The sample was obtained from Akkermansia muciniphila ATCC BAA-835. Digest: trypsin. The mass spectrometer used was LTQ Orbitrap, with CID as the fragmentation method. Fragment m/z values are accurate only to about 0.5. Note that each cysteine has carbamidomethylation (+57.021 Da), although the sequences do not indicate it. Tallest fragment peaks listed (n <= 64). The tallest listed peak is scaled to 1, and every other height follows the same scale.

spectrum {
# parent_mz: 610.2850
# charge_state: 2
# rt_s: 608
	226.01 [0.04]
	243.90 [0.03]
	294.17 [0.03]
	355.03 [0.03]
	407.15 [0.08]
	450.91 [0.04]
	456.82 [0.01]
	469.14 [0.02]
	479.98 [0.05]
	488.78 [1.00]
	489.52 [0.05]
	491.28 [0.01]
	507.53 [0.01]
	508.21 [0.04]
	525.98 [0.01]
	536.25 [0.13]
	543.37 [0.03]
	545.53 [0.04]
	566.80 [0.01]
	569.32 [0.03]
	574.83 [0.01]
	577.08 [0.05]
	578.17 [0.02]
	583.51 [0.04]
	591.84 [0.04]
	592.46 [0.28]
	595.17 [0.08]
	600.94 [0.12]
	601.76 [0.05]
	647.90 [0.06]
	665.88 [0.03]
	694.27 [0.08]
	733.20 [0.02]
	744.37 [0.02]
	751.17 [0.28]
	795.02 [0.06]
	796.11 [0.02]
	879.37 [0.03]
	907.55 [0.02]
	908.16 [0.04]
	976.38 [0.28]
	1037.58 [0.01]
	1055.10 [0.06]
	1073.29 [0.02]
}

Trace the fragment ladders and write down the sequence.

Precursor record: m/z 610.2850 | charge 2+ | neutral mass 1218.555 Da.

From the C-terminus, the y series, with water plus one proton (19.018) as its origin:
y2 294.17: +275.15 = possibly C(+57.02) + D, or F + K/Q, or K/Q + M(+15.99)
y3 407.15: +112.98 = L/I
y4 536.25: +129.10 = E
y6 694.27: +158.02 = possibly A + S, or G + T
y7 751.17: +56.90 = G
y8 879.37: +128.20 = K/Q
y9 976.38: +97.01 = P
Gap between the last y ion and the whole peptide (MH+): 243.18 = possibly D + K/Q, or E + N, or G + W, or R + S

The b series goes from the N-terminus, and its starting value is a proton (1.007):
b2 243.90: +242.89 = possibly D + K/Q, or E + N, or G + W, or R + S
b4 469.14: +225.24 = possibly K/Q + P
b ion 1073.29: +604.15 = a stretch of undetermined residues
MH+ - H2O - last b ion: 128.26 = K/Q

Across the two ladders, b 1073.29 to the complement of y 294.17: 146.89 = a gap consistent with F, or M(+15.99)

Result: [242.89 Da]P(K/Q)G[158.02 Da]EL[146.89 Da](K/Q), incomplete where a mass is shown. Read L as L or I.

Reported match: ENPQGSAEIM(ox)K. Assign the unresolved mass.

- EN: calculated 243.086, observed 242.89
- SA: calculated 158.069, observed 158.02
- M(ox): calculated 147.035, observed 146.89
The whole peptide comes to 1218.555 Da, against 1218.555 measured.

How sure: near certain, 99%
What each peak is: 226.01: b2-H2O, 243.90: b2, 294.17: y2, 407.15: y3, 469.14: b4, 488.78: y9 2+, 508.21: b5-H2O, 536.25: y4, 595.17: b6-H2O, 600.94: parent-H2O 2+, 694.27: y6, 733.20: y7-H2O, 751.17: y7, 879.37: y8, 976.38: y9, 1073.29: b10